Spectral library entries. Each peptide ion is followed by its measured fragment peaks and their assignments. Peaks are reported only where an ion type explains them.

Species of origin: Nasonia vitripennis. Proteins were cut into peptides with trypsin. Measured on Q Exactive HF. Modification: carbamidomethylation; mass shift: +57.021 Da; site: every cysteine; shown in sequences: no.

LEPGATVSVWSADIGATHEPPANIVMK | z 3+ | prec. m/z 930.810
201.123 3 internal TV
215.139 26 a2
226.118 47 internal PGA
243.133 19 b2
267.108 3 internal HE
278.153 18 y2
327.167 19 internal PGAT
377.224 9 y3
398.241 10 internal ANIV
426.234 21 internal PGATV
468.246 3 b5
513.266 11 internal PGATVS
568.299 3 y10++
569.291 3 b6
592.345 3 internal PPANIV
682.850 6 y13++
739.393 13 y14++
772.433 7 y7
832.422 12 y16++
850.102 50 y25+++
869.491 100 y8
875.943 20 y17++
968.982 40 y18++
980.516 3 y9-H2O
998.530 17 y9
1018.516 18 y19++
1053.032 3 y20-H2O++
1062.030 62 y20++
1111.572 13 y21++
1112.065 21 y21++ isotope
1135.590 15 y10
1162.097 16 y22++
1197.595 7 y23++
1198.584 7 b24-H2O++
1226.126 9 y24++
1236.630 13 y11
1274.646 21 y25++
1307.671 5 y12
1364.698 19 y13
1477.764 8 y14
1750.860 6 y17
Probability correct: 99%